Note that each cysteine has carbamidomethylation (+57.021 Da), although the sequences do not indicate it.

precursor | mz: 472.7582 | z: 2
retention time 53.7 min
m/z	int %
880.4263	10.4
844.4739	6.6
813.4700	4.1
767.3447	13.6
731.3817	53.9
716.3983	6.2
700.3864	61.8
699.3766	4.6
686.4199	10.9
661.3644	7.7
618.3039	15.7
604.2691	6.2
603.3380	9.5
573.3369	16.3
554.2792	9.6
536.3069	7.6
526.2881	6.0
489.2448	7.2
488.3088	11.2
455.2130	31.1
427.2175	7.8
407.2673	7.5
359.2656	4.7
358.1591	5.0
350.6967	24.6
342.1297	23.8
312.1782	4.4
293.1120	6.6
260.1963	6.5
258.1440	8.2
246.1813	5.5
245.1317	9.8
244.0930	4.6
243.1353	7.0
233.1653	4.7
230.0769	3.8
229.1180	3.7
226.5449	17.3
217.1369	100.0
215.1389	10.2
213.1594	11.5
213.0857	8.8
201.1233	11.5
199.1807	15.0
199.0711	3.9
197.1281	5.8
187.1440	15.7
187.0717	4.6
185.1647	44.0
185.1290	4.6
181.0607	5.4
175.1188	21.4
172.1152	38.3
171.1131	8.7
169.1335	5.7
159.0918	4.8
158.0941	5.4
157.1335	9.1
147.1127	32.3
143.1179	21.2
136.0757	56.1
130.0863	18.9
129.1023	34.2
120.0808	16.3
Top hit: MLPDELVK, very high
Molecular formula: C42H73N9O13S; Error: -3.2 ppm; Share of listed intensity explained: 40%; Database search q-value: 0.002; Protein match: HD-GYP domain-containing protein (Ferpe_0945, H9UC12); Protein's organism: Fervidobacterium pennivorans; Residues whose order the peaks leave open: none
Assigned peaks:
mz,ion
147.1127,y1
246.1813,y2
359.2656,y3
488.3088,y4
603.3380,y5
700.3864,y6
350.6967,y6^2
813.4700,y7
245.1317,b2
129.1023,y1-H2O
130.0863,y1-NH3
217.1369,a2
342.1297,internal PDE
358.1591,internal DEL
455.2130,internal LPDE
554.2792,internal PDELV

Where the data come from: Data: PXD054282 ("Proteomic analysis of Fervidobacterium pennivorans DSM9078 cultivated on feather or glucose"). Sample species: Fervidobacterium pennivorans DSM 9078. The sample: strain: DSM 9078; genome: CP003260. Enzyme: trypsin. Data were collected on Orbitrap Exploris 480.